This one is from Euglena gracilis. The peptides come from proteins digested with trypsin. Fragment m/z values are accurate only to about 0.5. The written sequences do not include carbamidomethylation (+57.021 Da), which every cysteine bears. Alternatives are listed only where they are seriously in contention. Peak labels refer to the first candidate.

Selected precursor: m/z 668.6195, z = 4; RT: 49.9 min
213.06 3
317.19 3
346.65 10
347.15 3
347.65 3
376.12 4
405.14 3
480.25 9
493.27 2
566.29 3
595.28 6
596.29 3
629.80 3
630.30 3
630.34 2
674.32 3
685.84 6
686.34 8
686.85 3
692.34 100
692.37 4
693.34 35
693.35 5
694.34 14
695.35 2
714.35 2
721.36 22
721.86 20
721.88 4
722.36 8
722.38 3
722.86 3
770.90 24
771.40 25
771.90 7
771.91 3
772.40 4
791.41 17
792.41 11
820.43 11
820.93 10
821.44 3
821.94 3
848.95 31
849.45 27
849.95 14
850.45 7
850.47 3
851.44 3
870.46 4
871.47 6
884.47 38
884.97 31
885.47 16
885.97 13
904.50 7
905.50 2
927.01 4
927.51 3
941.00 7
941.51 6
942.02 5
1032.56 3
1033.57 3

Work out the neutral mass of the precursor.
2670.449 Da [(m/z − 1.00728) × 4].

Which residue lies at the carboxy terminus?
K (lysine).

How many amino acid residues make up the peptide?
Residue count: 25.

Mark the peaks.
317.19: y3 +LGK, 480.25: y4 +Y, 595.28: y5 +D, 692.34: y6 +P, 346.65: y6^2+, 791.41: y7 +V, 904.50: y8 +L, 1032.56: y10 +GA, 685.84: b12^2+, 721.36: b13^2+ +A, 771.40: b14^2+ +V, 820.43: b15^2+ +V, 848.95: b16^2+ +G, 884.47: b17^2+ +A, 941.00: b18^2+ +L, 674.32: y6-H2O, 792.41: y7 iso1, 905.50: y8 iso1

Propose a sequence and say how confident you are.
IAEVYHGRLAM[Oxidation]LAVVGALVPDYLGK
Reliability: 99%
Not ruled out: none

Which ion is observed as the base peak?
The ion y6 accounts for m/z 692.34: the last 6 residues (PDYLGK), charge 1+.

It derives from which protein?
Light-harvesting complex I LH38 proteins (P08976), residues 42 to 66; it is shared, with other genes numbering 2.